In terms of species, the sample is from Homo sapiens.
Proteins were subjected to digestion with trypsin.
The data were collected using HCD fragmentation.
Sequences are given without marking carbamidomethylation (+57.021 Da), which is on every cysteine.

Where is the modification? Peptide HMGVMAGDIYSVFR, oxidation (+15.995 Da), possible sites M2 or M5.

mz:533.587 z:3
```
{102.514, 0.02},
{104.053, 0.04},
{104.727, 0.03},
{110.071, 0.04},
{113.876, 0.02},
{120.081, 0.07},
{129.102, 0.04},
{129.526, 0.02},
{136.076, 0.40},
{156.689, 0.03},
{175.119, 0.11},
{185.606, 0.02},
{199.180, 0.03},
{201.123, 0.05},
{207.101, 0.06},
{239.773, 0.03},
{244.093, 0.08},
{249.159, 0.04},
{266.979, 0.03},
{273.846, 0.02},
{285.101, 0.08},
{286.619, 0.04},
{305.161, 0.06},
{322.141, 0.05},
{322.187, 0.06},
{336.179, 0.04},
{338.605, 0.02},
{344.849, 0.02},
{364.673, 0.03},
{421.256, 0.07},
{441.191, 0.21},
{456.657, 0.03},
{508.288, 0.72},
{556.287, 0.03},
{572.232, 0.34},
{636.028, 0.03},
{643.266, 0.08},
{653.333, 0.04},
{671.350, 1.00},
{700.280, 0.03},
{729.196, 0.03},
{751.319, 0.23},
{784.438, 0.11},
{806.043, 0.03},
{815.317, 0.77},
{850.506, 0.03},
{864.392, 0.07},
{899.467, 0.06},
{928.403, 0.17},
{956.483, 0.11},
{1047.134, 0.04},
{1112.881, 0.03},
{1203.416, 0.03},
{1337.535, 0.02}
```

HM[+15.9949]GVMAGDIYSVFR, with M2 as the site. Ion(s) b2 at 285.101 and b4 at 441.191: match for M2, no match for M5.

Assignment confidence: 99%
Explained peaks:
175.12	y1
322.19	y2
421.26	y3
508.29	y4
671.35	y5
336.18	y5²⁺
784.44	y6
899.47	y7
956.48	y8
285.10	b2
441.19	b4
572.23	b5
286.62	b5²⁺
643.27	b6
322.14	b6²⁺
815.32	b8
928.40	b9
305.16	y2-NH3
751.32	b8-CH4SO
244.09	internal-AGD
104.05	immonium M
110.07	immonium H
120.08	immonium F
136.08	immonium Y